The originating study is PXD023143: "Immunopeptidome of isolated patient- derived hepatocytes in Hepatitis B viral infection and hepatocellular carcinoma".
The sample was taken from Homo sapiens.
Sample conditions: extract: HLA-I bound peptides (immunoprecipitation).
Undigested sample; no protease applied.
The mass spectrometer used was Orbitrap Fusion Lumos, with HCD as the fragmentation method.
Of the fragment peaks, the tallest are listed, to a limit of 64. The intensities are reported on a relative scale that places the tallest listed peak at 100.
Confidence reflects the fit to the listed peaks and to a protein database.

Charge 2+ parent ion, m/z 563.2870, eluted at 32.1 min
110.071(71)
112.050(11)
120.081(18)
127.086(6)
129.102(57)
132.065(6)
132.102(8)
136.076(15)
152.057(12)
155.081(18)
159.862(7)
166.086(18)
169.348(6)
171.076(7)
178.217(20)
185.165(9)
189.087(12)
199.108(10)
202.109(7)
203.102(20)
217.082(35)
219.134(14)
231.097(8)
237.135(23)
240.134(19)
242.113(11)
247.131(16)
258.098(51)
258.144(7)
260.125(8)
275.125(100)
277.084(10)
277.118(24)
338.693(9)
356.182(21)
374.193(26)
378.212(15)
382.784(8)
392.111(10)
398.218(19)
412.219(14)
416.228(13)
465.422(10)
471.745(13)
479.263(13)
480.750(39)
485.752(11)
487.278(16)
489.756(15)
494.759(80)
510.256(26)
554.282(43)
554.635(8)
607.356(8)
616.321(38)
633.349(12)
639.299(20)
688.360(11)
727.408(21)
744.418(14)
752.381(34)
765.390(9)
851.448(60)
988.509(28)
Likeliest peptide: HHVLEKSEF (confidence 99%)
Mods: none
Chemical formula: C51H76N14O15
Bonds covered: 8 of 8
Residues the ladder does not order: none
Interpreted peaks: 110.071 immonium H | 120.081 immonium F | 166.086 y1 | 189.087 int SE-CO | 217.082 int SE | 237.135 int HV | 240.134 int EK-H2O | 247.131 a2 | 258.144 int EK | 275.125 b2 | 277.118 y2-H2O | 356.182 b3-H2O | 374.193 b3 | 416.228 b7^2+ | 471.745 b8-H2O^2+ | 479.263 int HVLE | 480.750 b8^2+ | 485.752 y8-H2O^2+ | 487.278 b4 | 494.759 y8^2+ | 510.256 y4 | 554.282 precursor-H2O^2+ | 616.321 b5 | 639.299 y5 | 744.418 b6 | 752.381 y6 | 851.448 y7 | 988.509 y8